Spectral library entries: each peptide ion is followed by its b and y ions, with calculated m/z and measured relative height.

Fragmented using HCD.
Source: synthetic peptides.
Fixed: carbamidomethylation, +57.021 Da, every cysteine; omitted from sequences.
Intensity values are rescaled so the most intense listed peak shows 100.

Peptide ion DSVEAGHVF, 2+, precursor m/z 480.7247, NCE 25
(166.086,9) = y1
(203.066,30) = b2
(230.121,1) = y4^2
(265.155,2) = y2
(302.135,9) = b3
(330.161,1) = y6^2
(348.651,1) = b7^2
(379.695,26) = y7^2
(398.185,1) = b8^2
(402.214,6) = y3
(423.211,2) = y8^2
(431.177,9) = b4
(459.235,23) = y4
(502.214,2) = b5
(530.272,55) = y5
(659.315,100) = y6
(696.295,3) = b7
(758.383,29) = y7
(795.363,4) = b8

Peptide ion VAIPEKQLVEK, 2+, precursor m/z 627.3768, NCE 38
(147.113,29) = y1
(171.113,100) = b2
(276.155,22) = y2
(284.197,3) = b3
(372.734,2) = y6^2
(375.224,15) = y3
(485.782,60) = y8^2
(488.308,27) = y4
(542.324,3) = y9^2
(616.366,21) = y5
(744.461,46) = y6
(766.446,5) = b7
(873.504,30) = y7
(879.530,4) = b8
(970.557,88) = y8
(1083.641,5) = y9

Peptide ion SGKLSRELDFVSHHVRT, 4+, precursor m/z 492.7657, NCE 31
(120.066,41) = y1
(145.061,9) = b2
(217.122,20) = y5^3
(256.651,54) = y4^2
(273.156,7) = b3
(276.167,5) = y2
(315.190,3) = b6^2
(325.180,21) = y5^2
(368.696,12) = y6^2
(375.235,26) = y3
(379.711,14) = b7^2
(386.240,9) = b4
(418.230,4) = y7^2
(486.256,5) = b13^3
(491.764,18) = y8^2
(493.767,72) = b9^2
(512.294,54) = y4
(528.274,32) = y13^3
(531.943,5) = b14^3
(549.278,9) = y9^2
(565.969,100) = y14^3
(567.301,37) = b10^2
(608.667,26) = y15^3
(616.835,16) = b11^2
(627.674,29) = y16^3
(649.353,13) = y5
(660.351,16) = b12^2
(728.881,11) = b13^2
(736.385,17) = y6
(758.416,12) = b7